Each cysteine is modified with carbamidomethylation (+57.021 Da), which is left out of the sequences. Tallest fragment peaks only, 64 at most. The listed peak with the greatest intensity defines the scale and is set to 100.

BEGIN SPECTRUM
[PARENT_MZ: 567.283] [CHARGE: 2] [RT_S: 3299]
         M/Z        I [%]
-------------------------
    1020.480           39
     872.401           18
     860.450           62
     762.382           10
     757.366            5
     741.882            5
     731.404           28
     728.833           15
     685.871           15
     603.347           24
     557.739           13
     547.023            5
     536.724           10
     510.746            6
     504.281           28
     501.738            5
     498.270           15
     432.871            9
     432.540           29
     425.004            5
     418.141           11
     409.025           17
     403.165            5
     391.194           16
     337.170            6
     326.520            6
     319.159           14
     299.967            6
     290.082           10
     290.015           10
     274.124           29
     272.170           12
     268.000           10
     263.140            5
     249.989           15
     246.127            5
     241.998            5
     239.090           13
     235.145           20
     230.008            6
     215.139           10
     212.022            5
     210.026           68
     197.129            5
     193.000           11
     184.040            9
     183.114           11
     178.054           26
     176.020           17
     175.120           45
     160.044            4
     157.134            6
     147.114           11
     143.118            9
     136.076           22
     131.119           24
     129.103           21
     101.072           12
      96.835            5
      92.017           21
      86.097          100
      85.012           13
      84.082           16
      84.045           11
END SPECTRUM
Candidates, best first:
1. ICEQVLTDR, almost certain
PTMs: only the fixed ones | Formula: C46H80N14O17S | Bond coverage: 7 of 8 | Stretches of unproven order: T7-D8
Matched peaks: [(84.05, "imm(E-H2O)"), (86.10, "imm(L/I)"), (101.07, "imm(Q)"), (175.12, "y1"), (246.13, "a2"), (274.12, "b2"), (391.19, "y3"), (403.17, "b3"), (418.14, "int CEQ"), (501.74, "y8-H2O^2"), (504.28, "y4"), (510.75, "y8^2"), (603.35, "y5"), (731.40, "y6"), (860.45, "y7"), (1020.48, "y8")]

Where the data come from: The digest was prepared with trypsin. The instrument in this experiment was Q Exactive.